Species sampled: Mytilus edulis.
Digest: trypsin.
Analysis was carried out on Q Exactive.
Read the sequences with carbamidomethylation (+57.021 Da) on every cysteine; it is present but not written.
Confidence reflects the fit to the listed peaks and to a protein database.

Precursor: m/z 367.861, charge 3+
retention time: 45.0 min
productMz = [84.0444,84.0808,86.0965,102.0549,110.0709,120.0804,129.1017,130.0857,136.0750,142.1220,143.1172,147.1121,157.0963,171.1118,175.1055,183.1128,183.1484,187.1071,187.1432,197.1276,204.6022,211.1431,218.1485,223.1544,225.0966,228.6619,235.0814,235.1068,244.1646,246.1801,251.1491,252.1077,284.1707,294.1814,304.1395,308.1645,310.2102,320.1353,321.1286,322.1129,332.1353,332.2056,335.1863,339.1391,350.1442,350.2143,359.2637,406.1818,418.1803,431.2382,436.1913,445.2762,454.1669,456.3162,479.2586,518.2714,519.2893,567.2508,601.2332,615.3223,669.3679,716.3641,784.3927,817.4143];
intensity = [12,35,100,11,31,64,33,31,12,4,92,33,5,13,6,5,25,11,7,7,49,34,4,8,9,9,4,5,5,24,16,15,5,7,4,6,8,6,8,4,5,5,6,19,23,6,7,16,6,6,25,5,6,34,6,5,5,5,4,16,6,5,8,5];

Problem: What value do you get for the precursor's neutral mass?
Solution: 1100.561 Da, the result of (m/z minus 1.00728) times 3.

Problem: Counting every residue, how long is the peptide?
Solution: Number of residues: 10.

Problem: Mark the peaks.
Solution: imm(K-NH3) (84.08) | imm(L/I) (86.10) | imm(H) (110.07) | imm(F) (120.08) | y1-H2O (129.10) | y1-NH3 (130.09) | a2 (143.12) | y1 (147.11) | b2 (171.11) | y2 (218.15) | internal-SHN-H2O (321.13) | y6++ (335.19) | internal-SHN (339.14) | y4 (445.28) | internal-DSHN (454.17) | y6 (669.37) | y7 (784.39)

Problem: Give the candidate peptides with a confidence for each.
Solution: AVFDSHNLAK (secure, 99%)
Likely interfering peptide: GIITTPSHFK/3 at m/z 367.54, with y2 (294.18) | y3 (431.24) | y4 (518.27) | y5 (615.32) | y7 (817.41)